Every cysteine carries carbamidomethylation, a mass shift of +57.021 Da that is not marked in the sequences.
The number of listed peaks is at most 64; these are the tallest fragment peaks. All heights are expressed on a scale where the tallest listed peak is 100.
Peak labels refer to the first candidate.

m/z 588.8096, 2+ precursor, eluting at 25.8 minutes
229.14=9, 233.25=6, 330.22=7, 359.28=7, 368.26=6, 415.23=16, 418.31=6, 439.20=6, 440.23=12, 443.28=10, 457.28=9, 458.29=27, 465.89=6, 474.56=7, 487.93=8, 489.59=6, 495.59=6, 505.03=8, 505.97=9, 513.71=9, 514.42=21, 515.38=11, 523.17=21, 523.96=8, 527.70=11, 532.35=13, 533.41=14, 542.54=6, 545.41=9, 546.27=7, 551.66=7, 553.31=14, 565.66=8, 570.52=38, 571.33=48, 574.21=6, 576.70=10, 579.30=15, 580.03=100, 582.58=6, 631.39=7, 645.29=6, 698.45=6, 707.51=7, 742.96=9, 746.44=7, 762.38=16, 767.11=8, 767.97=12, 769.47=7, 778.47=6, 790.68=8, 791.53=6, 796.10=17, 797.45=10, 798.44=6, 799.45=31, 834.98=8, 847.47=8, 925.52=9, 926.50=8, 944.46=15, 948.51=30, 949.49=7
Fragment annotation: 580.03 is p-H2O^2; 799.45 is b_8-NH3; 948.51 is y_9; 944.46 is b_9; 532.35 is y_5; 229.14 is b_2; 847.47 is y_8; 746.44 is y_7; 330.22 is b_3; 949.49 is y_9 isotope; 631.39 is y_6; 233.25 is y_2; 418.31 is y_4; 645.29 is b_6
Sequence: VETTDVNGKTL
Certainty: confident, 99%
Modified residues: none | Theoretical neutral mass: 1175.6034 Da | Cleavages seen: 7 of 10 | From protein: Cadherin-13 (CDH13, P55290) | Residues: 215-225 | Measured neutral mass: 1175.605 Da | Order not shown by the fragments: V1-E2, G8-K9, T10-L11

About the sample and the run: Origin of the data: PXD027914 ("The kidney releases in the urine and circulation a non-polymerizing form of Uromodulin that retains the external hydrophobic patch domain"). Species sampled: Homo sapiens. For digestion, chymotrypsin was used. Dissociation method: CID. Fragment tolerance: 0.5 m/z.